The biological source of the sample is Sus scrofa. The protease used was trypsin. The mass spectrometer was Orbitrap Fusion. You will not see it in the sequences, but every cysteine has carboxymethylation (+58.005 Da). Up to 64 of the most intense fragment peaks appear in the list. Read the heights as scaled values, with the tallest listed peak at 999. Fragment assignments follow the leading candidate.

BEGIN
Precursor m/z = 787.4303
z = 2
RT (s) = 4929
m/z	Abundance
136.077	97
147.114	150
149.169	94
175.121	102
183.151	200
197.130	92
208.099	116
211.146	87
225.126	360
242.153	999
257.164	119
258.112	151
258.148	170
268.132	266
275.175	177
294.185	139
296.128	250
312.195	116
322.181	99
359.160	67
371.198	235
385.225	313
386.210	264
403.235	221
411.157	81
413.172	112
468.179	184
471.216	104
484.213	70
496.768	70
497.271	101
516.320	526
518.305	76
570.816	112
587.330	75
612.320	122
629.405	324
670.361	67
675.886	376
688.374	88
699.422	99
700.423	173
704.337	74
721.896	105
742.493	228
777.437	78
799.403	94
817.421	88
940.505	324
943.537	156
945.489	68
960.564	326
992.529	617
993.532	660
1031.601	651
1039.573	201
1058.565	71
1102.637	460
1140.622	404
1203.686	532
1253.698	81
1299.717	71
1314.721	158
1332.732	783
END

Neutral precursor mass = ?
Subtract 1.00728 from the m/z and multiply the result by 2: 1572.846 Da.

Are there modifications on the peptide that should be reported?
Yes, the following: dioxidation on W7.

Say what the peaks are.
[(147.114, "y1 +K"), (275.175, "y2 +Q"), (403.235, "y3 +Q"), (516.320, "y4 +L"), (629.405, "y5 +L"), (742.493, "y6 +L"), (960.564, "y7 +W(+31.99)"), (1031.601, "y8 +A"), (1102.637, "y9 +A"), (1203.686, "y10 +T"), (1332.732, "y11 +E"), (242.153, "b2 +LQ"), (371.198, "b3 +E"), (1058.565, "b9"), (1299.717, "b11 +LQ"), (257.164, "y2-H2O"), (258.148, "y2-NH3"), (385.225, "y3-H2O"), (386.210, "y3-NH3"), (943.537, "y7-NH3"), (1314.721, "y11-H2O"), (721.896, "y12-H2O++"), (225.126, "b2-NH3"), (258.112, "int(QE)"), (359.160, "int(QET)")]

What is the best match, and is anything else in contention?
{"LQETAAW(+31.99)LLLQQK": "probable"}

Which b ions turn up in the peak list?
b2, b3, b9 and b11.

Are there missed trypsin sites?
The peptide contains none.